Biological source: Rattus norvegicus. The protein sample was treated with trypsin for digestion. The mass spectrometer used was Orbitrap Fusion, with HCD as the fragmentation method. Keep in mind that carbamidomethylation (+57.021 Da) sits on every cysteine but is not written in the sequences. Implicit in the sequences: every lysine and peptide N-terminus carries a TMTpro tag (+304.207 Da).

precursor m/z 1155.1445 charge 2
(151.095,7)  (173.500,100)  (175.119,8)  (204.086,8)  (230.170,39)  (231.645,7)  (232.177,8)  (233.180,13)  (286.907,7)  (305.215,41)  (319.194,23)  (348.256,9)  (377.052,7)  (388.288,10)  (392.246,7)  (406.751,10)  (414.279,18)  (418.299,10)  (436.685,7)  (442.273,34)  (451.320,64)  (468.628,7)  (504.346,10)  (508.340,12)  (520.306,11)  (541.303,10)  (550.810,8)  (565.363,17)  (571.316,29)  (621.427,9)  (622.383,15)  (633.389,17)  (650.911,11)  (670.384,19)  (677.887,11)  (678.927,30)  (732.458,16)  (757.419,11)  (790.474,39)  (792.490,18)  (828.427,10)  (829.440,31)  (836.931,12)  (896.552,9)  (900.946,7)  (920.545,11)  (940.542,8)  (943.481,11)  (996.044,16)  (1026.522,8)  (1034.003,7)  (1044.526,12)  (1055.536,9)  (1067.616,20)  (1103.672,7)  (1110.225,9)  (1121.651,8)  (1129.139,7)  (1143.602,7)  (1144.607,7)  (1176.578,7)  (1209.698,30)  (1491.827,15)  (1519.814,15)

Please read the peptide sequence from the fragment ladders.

With m/z 1155.1445 and charge 2+, the precursor has a neutral mass of 2308.274 Da.

Reading from the C-terminal end, the y series starts at water plus a proton (19.018):
y1 451.320: +432.302 = K(+304.21)
y2 508.340: +57.020 = G
y3 621.427: +113.087 = L/I
y ion 792.490: +171.063 = a gap that could be G + N
y ion 920.545: +128.055 = Q
y ion 1067.616: +147.071 = F
From the final y ion to the whole peptide (MH+): 1241.67 = residues not identified by this step

b ladder, read from the N-terminal end, beginning with a proton (1.007):
b1 442.273: +441.266 = H with the terminal +304.21
b2 571.316: +129.043 = E
b3 670.384: +99.068 = V
b4 757.419: +87.035 = S
b ion 943.481: +186.062 = a gap that could be W, or A + D, or E + G
b ion 1044.526: +101.045 = T
b ion 1143.602: +99.076 = V

b 1143.602 plus y 1067.616 differs from the neutral mass plus two protons by 99.07 = V

The steps fix HEVS<gap 186.062>TVVFQ<gap 171.063>LGK, where a mass stands for residues that they leave open. Leu and Ile weigh the same, so both are written L.

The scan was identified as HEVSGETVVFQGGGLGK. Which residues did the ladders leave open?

- GE: calculated 186.064, observed 186.062
- GGG: calculated 171.064, observed 171.063
Calculated mass 2308.267 Da; observed 2308.274 Da.

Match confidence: secure, 99%
What each peak is:
- y1, 451.320
- intact tag, 305.215
- b1, 442.273
- b2, 571.316
- y8, 1067.616
- b3, 670.384
- a1, 414.279
- y6, 792.490
- b7, 1044.526
- y2, 508.340
- b4, 757.419
- y7, 920.545
- b6, 943.481
- y3, 621.427
- b7-H2O, 1026.522
- b8 13C, 1144.607
- b8, 1143.602